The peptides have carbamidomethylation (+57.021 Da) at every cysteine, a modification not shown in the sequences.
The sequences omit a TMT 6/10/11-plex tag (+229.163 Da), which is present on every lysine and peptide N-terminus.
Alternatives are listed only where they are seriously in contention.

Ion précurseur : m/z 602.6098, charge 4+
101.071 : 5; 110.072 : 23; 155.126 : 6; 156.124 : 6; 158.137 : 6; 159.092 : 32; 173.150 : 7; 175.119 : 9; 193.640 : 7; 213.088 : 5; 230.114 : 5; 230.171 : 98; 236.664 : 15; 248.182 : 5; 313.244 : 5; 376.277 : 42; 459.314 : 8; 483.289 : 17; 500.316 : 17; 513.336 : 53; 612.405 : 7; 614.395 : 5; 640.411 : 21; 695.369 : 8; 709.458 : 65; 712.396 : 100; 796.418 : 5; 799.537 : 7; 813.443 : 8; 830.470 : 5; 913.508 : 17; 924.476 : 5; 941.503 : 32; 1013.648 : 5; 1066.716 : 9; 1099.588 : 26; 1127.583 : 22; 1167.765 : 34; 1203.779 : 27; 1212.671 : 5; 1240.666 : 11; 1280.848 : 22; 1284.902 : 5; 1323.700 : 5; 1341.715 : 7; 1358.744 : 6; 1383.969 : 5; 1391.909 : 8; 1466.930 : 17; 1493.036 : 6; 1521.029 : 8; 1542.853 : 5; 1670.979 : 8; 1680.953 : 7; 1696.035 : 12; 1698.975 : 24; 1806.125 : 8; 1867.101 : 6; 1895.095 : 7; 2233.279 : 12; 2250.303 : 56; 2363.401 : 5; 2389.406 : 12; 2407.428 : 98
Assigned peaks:
m/z 376.28: y1
m/z 513.34: y2
m/z 612.41: y3
m/z 709.46: y4
m/z 1066.72: y5
m/z 1167.77: y6
m/z 1280.85: y7
m/z 1466.93: y8
m/z 1696.04: y10
m/z 193.64: b1++
m/z 500.32: b2
m/z 712.40: b4
m/z 813.44: b5
m/z 941.50: b6
m/z 1127.58: b7
m/z 1240.67: b8
m/z 1341.72: b9
m/z 1698.98: b10
m/z 1895.10: b12
m/z 483.29: b2-NH3
m/z 695.37: b4-NH3
m/z 796.42: b5-NH3
m/z 924.48: b6-NH3
m/z 1323.70: b9-H2O
m/z 1680.95: b10-H2O
m/z 913.51: a6
m/z 1099.59: a7
m/z 1212.67: a8
m/z 1670.98: a10
m/z 1867.10: a12
m/z 2407.43: precursor
m/z 213.09: internal-PD
m/z 230.11: internal-TQ
m/z 459.31: internal-TK
m/z 101.07: imm. Q
m/z 110.07: imm. H
m/z 159.09: imm. W
m/z 230.17: intact tag
Candidate: RNPDTQWITKPVHK, 99%
Theoretical neutral mass: 2406.4104 Da | Backbone bonds with an ion: 12 of 13 | Protein: Large ribosomal subunit protein eL15 (RPL15, P61313) | Observed mass: 2406.410 Da | Order not fixed by the main ion series: P3-D4

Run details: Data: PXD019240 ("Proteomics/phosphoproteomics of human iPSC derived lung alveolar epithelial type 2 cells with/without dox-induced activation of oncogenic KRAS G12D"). Sample origin: Homo sapiens. Conditions of this sample: strain: iPSC line with NKX2-1 GFP and SFTPC tdTomato reporters; material: iPSC-derived alveolar epithelial type 2 cells; genotype: doxycycline-inducible KRAS G12D in AAVS1; extract: whole proteome; tmt mix: doxycycline vs vehicle. Digestion: trypsin. Instrument for these spectra: Q Exactive HF-X. The peak lists were processed by MaxQuant, which moves fragments of known charge to their 1+ m/z.